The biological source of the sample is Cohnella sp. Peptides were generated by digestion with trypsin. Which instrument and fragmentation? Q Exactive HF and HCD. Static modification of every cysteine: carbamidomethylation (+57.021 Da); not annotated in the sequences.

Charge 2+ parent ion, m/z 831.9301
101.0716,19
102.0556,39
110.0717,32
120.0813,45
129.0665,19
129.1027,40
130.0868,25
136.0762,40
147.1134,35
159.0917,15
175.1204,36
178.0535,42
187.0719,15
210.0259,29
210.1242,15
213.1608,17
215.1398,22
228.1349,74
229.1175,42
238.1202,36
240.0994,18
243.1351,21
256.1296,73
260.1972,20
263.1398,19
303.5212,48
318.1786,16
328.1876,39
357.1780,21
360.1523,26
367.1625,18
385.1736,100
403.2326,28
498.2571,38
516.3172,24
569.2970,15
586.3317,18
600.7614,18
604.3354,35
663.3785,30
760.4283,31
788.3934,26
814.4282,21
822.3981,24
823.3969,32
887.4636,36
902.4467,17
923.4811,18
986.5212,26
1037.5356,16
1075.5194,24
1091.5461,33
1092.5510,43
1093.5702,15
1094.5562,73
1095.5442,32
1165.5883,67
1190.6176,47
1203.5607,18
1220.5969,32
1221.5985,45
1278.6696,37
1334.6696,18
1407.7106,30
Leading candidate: (ac)-NVELAGNYGVSAADLK
Conf.: 0.85
Modified residues: acetylation on the N-terminus
Calculated mass: 1661.8261 Da
Bonds covered: 10 of 15
Precursor neutral mass: 1661.846 Da
Residues the ladder does not order: N1-V2, G9-V10, S11-D14
Annotated peaks:
101.0716,19 "?"
102.0556,39 "imm E"
110.0717,32 "?"
120.0813,45 "?"
129.0665,19 "a1"
129.1027,40 "y1-H2O"
130.0868,25 "y1-NH3"
136.0762,40 "imm Y"
147.1134,35 "y1"
159.0917,15 "?"
175.1204,36 "?"
178.0535,42 "?"
187.0719,15 "int(AD)"
210.0259,29 "?"
210.1242,15 "?"
213.1608,17 "?"
215.1398,22 "int(EL-CO)"
228.1349,74 "a2"
229.1175,42 "int(VE)"
238.1202,36 "b2-H2O"
240.0994,18 "?"
243.1351,21 "int(EL)"
256.1296,73 "b2"
260.1972,20 "y2"
263.1398,19 "?"
303.5212,48 "?"
318.1786,16 "?"
328.1876,39 "?"
357.1780,21 "a3"
360.1523,26 "?"
367.1625,18 "b3-H2O"
385.1736,100 "b3"
403.2326,28 "?"
498.2571,38 "b4"
516.3172,24 "?"
569.2970,15 "b5"
586.3317,18 "?"
600.7614,18 "?"
604.3354,35 "y6"
663.3785,30 "?"
760.4283,31 "y8"
788.3934,26 "?"
814.4282,21 "?"
822.3981,24 "?"
823.3969,32 "precursor-NH3^2"
887.4636,36 "?"
902.4467,17 "?"
923.4811,18 "y9"
986.5212,26 "?"
1037.5356,16 "y10"
1075.5194,24 "?"
1091.5461,33 "?"
1092.5510,43 "?"
1093.5702,15 "?"
1094.5562,73 "y11"
1095.5442,32 "?"
1165.5883,67 "y12"
1190.6176,47 "?"
1203.5607,18 "?"
1220.5969,32 "?"
1221.5985,45 "?"
1278.6696,37 "y13"
1334.6696,18 "?"
1407.7106,30 "y14"